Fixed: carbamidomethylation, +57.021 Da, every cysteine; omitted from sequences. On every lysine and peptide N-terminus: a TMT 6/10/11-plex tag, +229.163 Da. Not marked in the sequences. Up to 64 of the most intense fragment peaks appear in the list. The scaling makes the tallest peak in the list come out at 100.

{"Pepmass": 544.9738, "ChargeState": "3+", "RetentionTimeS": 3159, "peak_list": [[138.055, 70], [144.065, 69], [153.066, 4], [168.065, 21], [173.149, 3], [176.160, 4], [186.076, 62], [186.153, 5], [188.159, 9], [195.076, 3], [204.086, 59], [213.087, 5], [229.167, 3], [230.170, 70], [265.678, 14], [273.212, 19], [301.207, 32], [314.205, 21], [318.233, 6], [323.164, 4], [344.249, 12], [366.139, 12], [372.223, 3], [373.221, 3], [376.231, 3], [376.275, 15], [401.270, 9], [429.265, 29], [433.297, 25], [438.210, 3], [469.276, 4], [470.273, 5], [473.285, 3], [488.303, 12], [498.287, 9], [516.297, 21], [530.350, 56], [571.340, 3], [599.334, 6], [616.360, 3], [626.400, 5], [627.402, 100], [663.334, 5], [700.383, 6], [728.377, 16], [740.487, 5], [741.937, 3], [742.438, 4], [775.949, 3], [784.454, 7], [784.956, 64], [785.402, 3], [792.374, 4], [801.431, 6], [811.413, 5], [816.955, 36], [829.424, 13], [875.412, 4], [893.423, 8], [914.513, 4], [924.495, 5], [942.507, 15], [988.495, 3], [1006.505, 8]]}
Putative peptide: AQSM(+15.99)ETLPPGK 99%
Modified residues: oxidation on M4
Calculated monoisotopic mass: 1631.8958 Da
Precursor mass error: +2.3 ppm
Share of listed intensity explained: 53%
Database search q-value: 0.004
Protein match: Polypeptide N-acetylgalactosaminyltransferase 2 (GALNT2, Q10471)
Residues: 65-75
Residues the ladder does not order: none
Ion assignments:
- 376.275: y1+
- 433.297: y2+
- 530.350: y3+
- 265.678: y3++
- 627.402: y4+
- 314.205: y4++
- 740.487: y5+
- 301.207: b1+
- 429.265: b2+
- 516.297: b3+
- 663.334: b4+
- 792.374: b5+
- 893.423: b6+
- 1006.505: b7+
- 498.287: b3-H2O+
- 599.334: b4-CH4SO+
- 728.377: b5-CH4SO+
- 829.424: b6-CH4SO+
- 875.412: b6-H2O+
- 942.507: b7-CH4SO+
- 988.495: b7-H2O+
- 273.212: a1+
- 401.270: a2+
- 488.303: a3+
- 816.955: prec++
- 230.170: cleaved tag

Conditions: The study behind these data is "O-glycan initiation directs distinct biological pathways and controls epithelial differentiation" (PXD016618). The sample was taken from Homo sapiens. Recorded for this sample: run type: fraction series; strain: HaCaT; material: keratinocyte cell line; extract: Jacalin lectin enriched desialylated O-glycopeptides; method: TMT10plex, Orbitrap Fusion, HCD/ETD; mixed conditions: wild type, GALNT1 knockout, GALNT2 knockout, GALNT3 knockout (three clones each); fraction: high pH fraction 3. The proteins had been digested by trypsin.